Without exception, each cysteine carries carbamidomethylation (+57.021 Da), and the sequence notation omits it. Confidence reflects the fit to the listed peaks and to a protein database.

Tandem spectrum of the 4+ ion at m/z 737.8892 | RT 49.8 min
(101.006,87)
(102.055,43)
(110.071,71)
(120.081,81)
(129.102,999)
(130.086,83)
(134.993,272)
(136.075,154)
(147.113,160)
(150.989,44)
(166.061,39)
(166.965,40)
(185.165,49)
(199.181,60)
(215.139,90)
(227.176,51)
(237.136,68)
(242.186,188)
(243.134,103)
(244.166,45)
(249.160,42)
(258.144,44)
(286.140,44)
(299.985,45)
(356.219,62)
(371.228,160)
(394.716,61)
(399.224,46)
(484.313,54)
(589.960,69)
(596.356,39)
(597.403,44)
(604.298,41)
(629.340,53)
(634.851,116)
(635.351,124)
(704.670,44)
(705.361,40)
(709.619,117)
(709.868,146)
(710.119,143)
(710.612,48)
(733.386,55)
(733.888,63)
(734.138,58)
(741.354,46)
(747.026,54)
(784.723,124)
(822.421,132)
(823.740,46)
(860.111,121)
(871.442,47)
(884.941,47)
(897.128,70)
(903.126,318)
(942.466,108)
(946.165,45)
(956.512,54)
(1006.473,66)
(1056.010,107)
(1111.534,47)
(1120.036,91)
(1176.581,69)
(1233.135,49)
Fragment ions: 129.102 -> y1-H2O; 903.126 -> y22^3; 242.186 -> b2; 371.228 -> b3; 147.113 -> y1; 136.075 -> Y immonium; 709.868 -> y23^4+i; 710.119 -> y23^4+2i; 822.421 -> y20^3; 784.723 -> y19^3; 860.111 -> y21^3; 709.619 -> y23^4; 1056.010 -> y17^2; 1120.036 -> y18^2; 130.086 -> y1-NH3; 589.960 -> y14^3; 1176.581 -> y19^2; 1006.473 -> y16^2; 356.219 -> int(EIL); 733.386 -> precursor-H2O^4; 747.026 -> y18^3; 484.313 -> b4; 1111.534 -> y18-NH3^2; 258.144 -> y2-H2O; 597.403 -> b5; 102.055 -> E immonium; 604.298 -> y5
Likeliest peptide: LKEILLQVEDERKMAEQYKEQAEK
Certainty: 90%
Calculated monoisotopic mass: 2947.5325 Da; Precursor mass error: -1.6 ppm; Intensity explained: 60%; Bonds covered: 11 of 23; Protein's organism: Homo sapiens; Neutral mass: 2947.528 Da; Order not fixed by the main ion series: E9-D10, E11-K19, E20-E23

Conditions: The sample was sourced from Homo sapiens. Sample details: run type: fraction series; material: ureter tissue; clinical group: healthy; extract: whole tissue protein extract, OFFGel isoelectric focusing prefractionation, tryptic digest; method: Q Exactive, 120 min reversed-phase gradient, DDA; fraction: OFFGel fraction 5. The protease here was trypsin. Fragmented using HCD.